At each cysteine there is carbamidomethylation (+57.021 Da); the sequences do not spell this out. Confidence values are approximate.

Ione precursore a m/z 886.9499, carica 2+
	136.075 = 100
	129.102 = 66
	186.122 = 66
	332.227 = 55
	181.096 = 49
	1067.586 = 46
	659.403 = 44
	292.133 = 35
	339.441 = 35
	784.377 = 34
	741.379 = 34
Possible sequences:
1) YQGGDNAGHTIVIDGKK [weak, 60%]
Identified fragments:
	136.075 = 100 Imm-Y
	129.102 = 66 y1-H2O
	186.122 = 66 int GK
	332.227 = 55 y3
	181.096 = 49 unknown
	1067.586 = 46 unknown
	659.403 = 44 y6
	292.133 = 35 b2
	339.441 = 35 unknown
	784.377 = 34 unknown
	741.379 = 34 y15++

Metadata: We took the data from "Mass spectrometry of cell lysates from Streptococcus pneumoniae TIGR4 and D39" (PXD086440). The study covers Streptococcus pneumoniae TIGR4 and Streptococcus pneumoniae D39. Sample details: strain: D39; genotype: wild type; material: cell lysate; extract: size-exclusion fractions 4-5, >10 kDa, SDS-PAGE band. enzyme=trypsin. MS/MS acquired on Q Exactive HF.